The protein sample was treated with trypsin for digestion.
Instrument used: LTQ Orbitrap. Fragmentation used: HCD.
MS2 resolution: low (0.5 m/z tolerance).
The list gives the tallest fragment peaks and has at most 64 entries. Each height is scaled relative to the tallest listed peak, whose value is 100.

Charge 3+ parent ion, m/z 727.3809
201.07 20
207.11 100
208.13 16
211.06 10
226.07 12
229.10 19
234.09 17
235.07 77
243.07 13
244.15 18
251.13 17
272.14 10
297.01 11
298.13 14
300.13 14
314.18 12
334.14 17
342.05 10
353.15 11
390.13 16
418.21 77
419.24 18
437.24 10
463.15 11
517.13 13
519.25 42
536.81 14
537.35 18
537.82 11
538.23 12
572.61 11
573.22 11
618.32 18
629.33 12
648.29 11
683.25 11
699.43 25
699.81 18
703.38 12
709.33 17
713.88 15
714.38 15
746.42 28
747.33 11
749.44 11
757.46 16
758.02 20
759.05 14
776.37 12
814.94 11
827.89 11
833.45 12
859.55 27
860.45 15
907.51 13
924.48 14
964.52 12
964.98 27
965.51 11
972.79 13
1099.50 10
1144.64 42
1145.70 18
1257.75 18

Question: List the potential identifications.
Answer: AYVEANQM(ox)LGDLIKVTPSSK
Conf.: 0.99

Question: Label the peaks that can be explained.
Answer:
a2: 207.11
y2: 234.09
b2: 235.07
b3: 334.14
y4: 418.21
y4 isotope: 419.24
b4: 463.15
y5: 519.25
y6: 618.32
y12(2+): 629.33
b6: 648.29
y13(2+): 703.38
y7: 746.42
y7 isotope: 747.33
b7: 776.37
y8: 859.55
y8 isotope: 860.45
y11: 1144.64
y11 isotope: 1145.70
y12: 1257.75

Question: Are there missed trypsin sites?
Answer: 1 skipped, after K14.

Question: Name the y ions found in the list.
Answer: y2, y4, y5, y6, y7, y8, y11, y12 and y13.

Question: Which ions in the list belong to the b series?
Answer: b2, b3, b4, b6 and b7.